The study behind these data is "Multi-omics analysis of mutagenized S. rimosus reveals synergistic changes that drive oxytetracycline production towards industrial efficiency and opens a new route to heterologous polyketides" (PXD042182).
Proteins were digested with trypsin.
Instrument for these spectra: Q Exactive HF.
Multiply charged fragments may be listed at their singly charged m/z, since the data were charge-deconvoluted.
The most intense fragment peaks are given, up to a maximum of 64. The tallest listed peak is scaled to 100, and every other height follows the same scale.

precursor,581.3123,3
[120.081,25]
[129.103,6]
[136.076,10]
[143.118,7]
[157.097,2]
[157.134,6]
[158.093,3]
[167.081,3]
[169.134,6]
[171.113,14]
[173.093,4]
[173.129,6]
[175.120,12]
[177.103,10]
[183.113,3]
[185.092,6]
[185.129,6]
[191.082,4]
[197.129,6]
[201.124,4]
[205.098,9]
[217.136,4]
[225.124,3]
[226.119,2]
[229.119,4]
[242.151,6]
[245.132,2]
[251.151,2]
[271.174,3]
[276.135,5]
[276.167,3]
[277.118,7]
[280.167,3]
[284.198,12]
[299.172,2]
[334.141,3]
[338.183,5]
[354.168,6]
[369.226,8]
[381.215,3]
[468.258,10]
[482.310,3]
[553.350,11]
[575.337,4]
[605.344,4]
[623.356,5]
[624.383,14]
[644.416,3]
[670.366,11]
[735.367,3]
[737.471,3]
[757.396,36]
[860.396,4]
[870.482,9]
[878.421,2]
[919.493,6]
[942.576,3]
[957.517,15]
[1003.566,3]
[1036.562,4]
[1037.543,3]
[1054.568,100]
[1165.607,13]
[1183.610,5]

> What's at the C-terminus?
Arginine, symbol R.

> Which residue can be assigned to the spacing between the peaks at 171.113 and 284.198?
Gap 113.085: leucine or isoleucine (L/I), residue mass 113.084.

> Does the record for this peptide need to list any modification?
The answer is no.

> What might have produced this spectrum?
LGLAGFEPSISSGHLTR
Certainty: very strong, 99%
Could also be: nothing close

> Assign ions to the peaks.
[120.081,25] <imm. F>
[129.103,6] <none>
[136.076,10] <none>
[143.118,7] <a2>
[157.097,2] <int. PS-CO>
[157.134,6] <int. LA-CO>
[158.093,3] <y1-NH3>
[167.081,3] <int. PS-H2O>
[169.134,6] <none>
[171.113,14] <b2>
[173.093,4] <none>
[173.129,6] <int. SI-CO>
[175.120,12] <y1>
[177.103,10] <int. GF-CO>
[183.113,3] <int. SI-H2O>
[185.092,6] <int. PS>
[185.129,6] <int. LA>
[191.082,4] <none>
[197.129,6] <none>
[201.124,4] <int. SI>
[205.098,9] <int. GF>
[217.136,4] <none>
[225.124,3] <none>
[226.119,2] <none>
[229.119,4] <none>
[242.151,6] <int. GLA>
[245.132,2] <none>
[251.151,2] <int. HL>
[271.174,3] <none>
[276.135,5] <int. AGF>
[276.167,3] <y2>
[277.118,7] <int. FE>
[280.167,3] <none>
[284.198,12] <b3>
[299.172,2] <int. GLAG>
[334.141,3] <int. GFE>
[338.183,5] <none>
[354.168,6] <none>
[369.226,8] <none>
[381.215,3] <none>
[468.258,10] <none>
[482.310,3] <none>
[553.350,11] <none>
[575.337,4] <none>
[605.344,4] <none>
[623.356,5] <none>
[624.383,14] <none>
[644.416,3] <none>
[670.366,11] <y6>
[735.367,3] <none>
[737.471,3] <none>
[757.396,36] <y7>
[860.396,4] <none>
[870.482,9] <y8>
[878.421,2] <none>
[919.493,6] <none>
[942.576,3] <none>
[957.517,15] <y9>
[1003.566,3] <none>
[1036.562,4] <y10-H2O>
[1037.543,3] <y10-NH3>
[1054.568,100] <y10>
[1165.607,13] <y11-H2O>
[1183.610,5] <y11>

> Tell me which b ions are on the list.
b2 and b3.

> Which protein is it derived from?
Oxidoreductase (SRIMR7_34870, A0ABY3ZB45), residues 248 to 264.

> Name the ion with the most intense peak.
That peak, m/z 1054.568, is y10: the last 10 residues (PSISSGHLTR), charge 1+.

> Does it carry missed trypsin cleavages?
Zero missed sites.